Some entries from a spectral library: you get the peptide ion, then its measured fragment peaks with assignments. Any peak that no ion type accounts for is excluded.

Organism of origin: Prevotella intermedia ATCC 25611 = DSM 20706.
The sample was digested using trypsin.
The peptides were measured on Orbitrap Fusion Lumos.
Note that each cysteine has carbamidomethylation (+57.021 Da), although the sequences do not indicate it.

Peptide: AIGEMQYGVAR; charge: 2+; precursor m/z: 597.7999
86.096  14% (Imm-L/I)
136.076  5% (Imm-Y)
157.133  65% (a2)
169.061  4% (int. GE-H2O)
175.119  10% (y1)
185.128  19% (b2)
187.071  6% (int. GE)
228.134  6% (int. GVA)
242.150  9% (b3)
246.156  5% (y2)
260.106  5% (int. MQ)
343.197  5% (a4)
345.224  7% (y3)
371.192  5% (b4)
402.246  13% (y4)
565.309  25% (y5)
693.367  23% (y6)
824.407  37% (y7)
953.449  10% (y8)
993.447  4% (y9-NH3)
1010.471  100% (y9)
Confidence: 99%

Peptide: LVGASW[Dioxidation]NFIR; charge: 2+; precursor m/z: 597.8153
86.096  24% (Imm-L/I)
120.080  11% (Imm-F)
185.164  71% (a2)
213.159  13% (b2)
270.181  10% (b3)
549.313  11% (y4)
767.388  9% (y5)
854.414  14% (y6)
925.450  13% (y7)
964.463  10% (y8-H2O)
965.459  12% (y8-H2O 13C)
982.472  100% (y8)
Confidence: 90%